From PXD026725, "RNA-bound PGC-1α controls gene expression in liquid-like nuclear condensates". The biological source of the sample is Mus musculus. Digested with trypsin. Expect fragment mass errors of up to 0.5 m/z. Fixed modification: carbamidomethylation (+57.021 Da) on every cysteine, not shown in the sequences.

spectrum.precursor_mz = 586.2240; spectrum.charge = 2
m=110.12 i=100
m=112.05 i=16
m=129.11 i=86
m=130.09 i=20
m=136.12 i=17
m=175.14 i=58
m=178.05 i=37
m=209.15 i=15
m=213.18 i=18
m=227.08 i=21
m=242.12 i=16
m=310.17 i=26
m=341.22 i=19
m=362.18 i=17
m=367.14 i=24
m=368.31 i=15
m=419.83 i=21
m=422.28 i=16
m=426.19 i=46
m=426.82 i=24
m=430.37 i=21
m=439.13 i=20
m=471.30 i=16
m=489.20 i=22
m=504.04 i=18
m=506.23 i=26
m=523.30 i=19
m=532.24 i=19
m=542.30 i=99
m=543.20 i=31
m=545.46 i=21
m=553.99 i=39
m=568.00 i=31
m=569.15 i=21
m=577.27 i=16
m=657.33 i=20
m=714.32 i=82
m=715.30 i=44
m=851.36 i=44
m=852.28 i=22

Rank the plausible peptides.
CCHGDYGFR 99%

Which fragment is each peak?
175.14 y1 | 542.30 y4 | 657.33 y5 | 714.32 y6 | 851.36 y7 | 426.19 y7^2 | 506.23 y8^2 | 362.18 y3-17 | 577.27 prec-18^2 | 110.12 imm H | 136.12 imm Y | 543.20 y4 iso1 | 715.30 y6 iso1 | 852.28 y7 iso1

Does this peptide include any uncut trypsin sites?
No, none.